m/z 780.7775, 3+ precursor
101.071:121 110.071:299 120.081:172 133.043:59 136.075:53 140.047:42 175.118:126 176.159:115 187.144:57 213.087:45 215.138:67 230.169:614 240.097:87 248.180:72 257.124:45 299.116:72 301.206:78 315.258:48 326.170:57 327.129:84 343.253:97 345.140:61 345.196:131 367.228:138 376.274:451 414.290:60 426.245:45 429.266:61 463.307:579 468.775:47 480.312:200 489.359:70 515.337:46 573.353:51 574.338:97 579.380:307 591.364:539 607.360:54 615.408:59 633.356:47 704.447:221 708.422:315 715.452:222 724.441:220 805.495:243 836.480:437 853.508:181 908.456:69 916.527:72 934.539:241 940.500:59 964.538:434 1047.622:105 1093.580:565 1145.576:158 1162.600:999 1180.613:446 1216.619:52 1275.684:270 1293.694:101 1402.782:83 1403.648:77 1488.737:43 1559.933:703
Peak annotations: 376.274 (y(1) +K(tmt)), 463.307 (y(2) +S), 591.364 (y(3) +Q), 704.447 (y(4) +L), 805.495 (y(5) +T), 934.539 (y(6) +E), 1047.622 (y(7) +I), 367.228 (b(1) +(tmt)-H), 480.312 (b(2) +I), 579.380 (b(3) +V), 708.422 (b(4) +E), 836.480 (b(5) +Q), 964.538 (b(6) +Q), 1093.580 (b(7) +E), 1180.613 (b(8) +S), 1293.694 (b(9) +L), 573.353 (y(3)-H2O), 574.338 (y(3)-NH3), 916.527 (y(6)-H2O), 1162.600 (b(8)-H2O), 1275.684 (b(9)-H2O), 187.144 (internal-TL-CO), 215.138 (internal-TL), 257.124 (internal-QQ), 327.129 (internal-QES-H2O), 345.140 (internal-QES), 101.071 (imm(Q)), 110.071 (imm(H)), 230.169 (intact tag)
Rank 1: (tmt)-HIVEQQESLIETLQSK(tmt) (firm)
Formula: C97[13C]8H176N24[15N]2O33
Protein: Uncharacterized protein (NEMVEDRAFT_v1g242105, A7S136)
Species: Nematostella vectensis
Measured neutral mass: 2339.311 Da
Order not fixed by the main ion series: none

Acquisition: Sample species: Nematostella vectensis. Sample details: material: decellularized mesoglea (extracellular matrix). The sample was digested using trypsin. MS/MS acquired on Q Exactive.